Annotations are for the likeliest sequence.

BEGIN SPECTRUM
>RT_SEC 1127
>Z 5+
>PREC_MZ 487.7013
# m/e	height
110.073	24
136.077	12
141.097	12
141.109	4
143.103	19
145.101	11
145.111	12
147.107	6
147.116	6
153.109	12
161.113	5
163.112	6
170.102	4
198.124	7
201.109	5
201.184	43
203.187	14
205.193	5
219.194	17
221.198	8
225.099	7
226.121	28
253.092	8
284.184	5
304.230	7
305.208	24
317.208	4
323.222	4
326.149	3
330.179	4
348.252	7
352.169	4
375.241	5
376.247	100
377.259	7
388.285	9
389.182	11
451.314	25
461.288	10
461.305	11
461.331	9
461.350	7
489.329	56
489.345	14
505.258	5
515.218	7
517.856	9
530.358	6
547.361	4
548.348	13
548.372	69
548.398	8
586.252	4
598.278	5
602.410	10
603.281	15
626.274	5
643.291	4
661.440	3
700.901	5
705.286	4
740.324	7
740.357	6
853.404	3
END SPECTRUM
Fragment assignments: y1 = 451.314, y2 = 548.372, y3 = 661.440, y9^2 = 700.901, b1 = 376.247, b2 = 489.329, b3 = 602.410, b4^2 = 517.856, y2-H2O = 530.358, a1 = 348.252, a2 = 461.331, int DH = 253.092, int YVDH = 515.218, int PQYVDH = 740.324, imm. H = 110.073, imm. Y = 136.077, intact tag = 305.208
Peptide call: (itraq8)-AIIK(itraq8)PQYVDHIPK(itraq8), 0.99
Mass error: -7.2 ppm
Intensity explained: 48%
Measured neutral mass: 2433.470 Da

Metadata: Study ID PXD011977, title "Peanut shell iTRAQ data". Sample: Arachis hypogaea. Conditions of this sample: run type: fraction series; material: shell; extract: high-pH reversed-phase peptide fraction; itraq channels: mixed treatment conditions. Proteolytic enzyme: trypsin. Acquired on TripleTOF 5600.